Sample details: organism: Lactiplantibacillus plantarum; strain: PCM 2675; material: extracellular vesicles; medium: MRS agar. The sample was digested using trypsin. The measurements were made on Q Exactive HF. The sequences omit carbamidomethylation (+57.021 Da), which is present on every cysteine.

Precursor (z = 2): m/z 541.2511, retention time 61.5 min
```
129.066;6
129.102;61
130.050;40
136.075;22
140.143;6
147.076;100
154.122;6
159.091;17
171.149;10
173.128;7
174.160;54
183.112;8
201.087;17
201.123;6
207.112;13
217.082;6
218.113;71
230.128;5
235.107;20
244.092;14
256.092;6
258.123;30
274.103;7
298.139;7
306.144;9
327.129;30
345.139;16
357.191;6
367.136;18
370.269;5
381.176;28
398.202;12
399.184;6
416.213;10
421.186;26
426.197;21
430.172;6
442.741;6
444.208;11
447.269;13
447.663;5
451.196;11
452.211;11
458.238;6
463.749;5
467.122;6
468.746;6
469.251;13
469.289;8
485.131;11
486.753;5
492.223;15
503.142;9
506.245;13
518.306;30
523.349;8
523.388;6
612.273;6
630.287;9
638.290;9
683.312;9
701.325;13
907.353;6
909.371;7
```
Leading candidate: AGDTVWAYAQ
Reliability: confident, 99%
Molecular formula: C49H68N12O16 | Calculated mass: 1080.4876 Da | Precursor mass error: +0.0 ppm | Share of listed intensity explained: 64% | Bonds covered: 8 of 9 | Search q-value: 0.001 | Precursor neutral mass: 1080.488 Da | Stretches of unproven order: A1-G2
Peak labels:
```
129.066;6 "b2"
129.102;61 "?"
130.050;40 "y1-NH3"
136.075;22 "imm. Y"
140.143;6 "?"
147.076;100 "y1"
154.122;6 "?"
159.091;17 "imm. W"
171.149;10 "?"
173.128;7 "int(TV-CO)"
174.160;54 "?"
183.112;8 "int(TV-H2O)"
201.087;17 "y2-NH3"
201.123;6 "int(TV)"
207.112;13 "int(AY-CO)"
217.082;6 "int(DT)"
218.113;71 "y2"
230.128;5 "int(WA-CO)"
235.107;20 "int(AY)"
244.092;14 "b3"
256.092;6 "int(GDT-H2O)"
258.123;30 "int(WA)"
274.103;7 "int(GDT)"
298.139;7 "?"
306.144;9 "int(AYA)"
327.129;30 "b4-H2O"
345.139;16 "b4"
357.191;6 "int(VWA)"
367.136;18 "?"
370.269;5 "?"
381.176;28 "y3"
398.202;12 "?"
399.184;6 "?"
416.213;10 "a5"
421.186;26 "int(WAY)"
426.197;21 "b5-H2O"
430.172;6 "?"
442.741;6 "?"
444.208;11 "b5"
447.269;13 "?"
447.663;5 "?"
451.196;11 "?"
452.211;11 "y4"
458.238;6 "int(TVWA)"
463.749;5 "?"
467.122;6 "?"
468.746;6 "?"
469.251;13 "?"
469.289;8 "?"
485.131;11 "?"
486.753;5 "?"
492.223;15 "int(WAYA)"
503.142;9 "?"
506.245;13 "?"
518.306;30 "?"
523.349;8 "?"
523.388;6 "?"
612.273;6 "b6-H2O"
630.287;9 "b6"
638.290;9 "y5"
683.312;9 "b7-H2O"
701.325;13 "b7"
907.353;6 "?"
909.371;7 "?"
```